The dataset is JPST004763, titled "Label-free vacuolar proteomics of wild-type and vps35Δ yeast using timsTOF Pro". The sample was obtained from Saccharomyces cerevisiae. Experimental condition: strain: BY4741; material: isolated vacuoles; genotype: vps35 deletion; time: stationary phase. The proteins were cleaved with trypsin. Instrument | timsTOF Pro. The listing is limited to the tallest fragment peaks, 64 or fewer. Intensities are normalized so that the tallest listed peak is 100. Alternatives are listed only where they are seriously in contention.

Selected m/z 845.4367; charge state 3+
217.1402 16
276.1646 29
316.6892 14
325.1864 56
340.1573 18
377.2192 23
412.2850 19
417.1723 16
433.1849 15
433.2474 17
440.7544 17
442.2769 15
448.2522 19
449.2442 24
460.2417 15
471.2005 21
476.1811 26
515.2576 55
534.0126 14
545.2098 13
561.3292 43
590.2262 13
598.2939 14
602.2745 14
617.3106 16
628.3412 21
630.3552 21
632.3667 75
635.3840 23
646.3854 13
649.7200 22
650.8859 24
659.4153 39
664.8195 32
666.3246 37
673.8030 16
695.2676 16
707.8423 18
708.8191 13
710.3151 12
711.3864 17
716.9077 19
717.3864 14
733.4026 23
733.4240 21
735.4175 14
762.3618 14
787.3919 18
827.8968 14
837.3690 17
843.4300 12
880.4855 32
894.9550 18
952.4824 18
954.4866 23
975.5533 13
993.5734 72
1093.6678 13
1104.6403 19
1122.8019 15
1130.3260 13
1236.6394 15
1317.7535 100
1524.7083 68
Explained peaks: 276.1646 y2, 316.6892 y6^2, 325.1864 int. PQV, 377.2192 y3, 440.7544 y8^2, 448.2522 y4, 471.2005 int. MNPQ, 476.1811 int. TNEM, 515.2576 b4, 561.3292 y5, 628.3412 b5, 632.3667 y6, 711.3864 b6-H2O, 733.4240 y7, 843.4300 b7, 880.4855 y8, 894.9550 y16-NH3^2, 954.4866 b8-H2O, 975.5533 y9-H2O, 993.5734 y9, 1317.7535 y12, 1524.7083 b13-NH3
Best candidate: WSQLITNEMNPQVLFTALATTR
Estimated confidence: almost certain
Elemental formula: C113H180N30O34S | Explained intensity: 51% | Bonds covered: 12 of 21 | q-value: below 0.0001 | Source protein: Protein FMP52, mitochondrial (FMP52, P40008) | Protein positions: 56-77 | Neutral mass: 2533.288 Da | Residues whose order the peaks leave open: W1-L4, T6-N7, E8-N10, P11-V13, T21-R22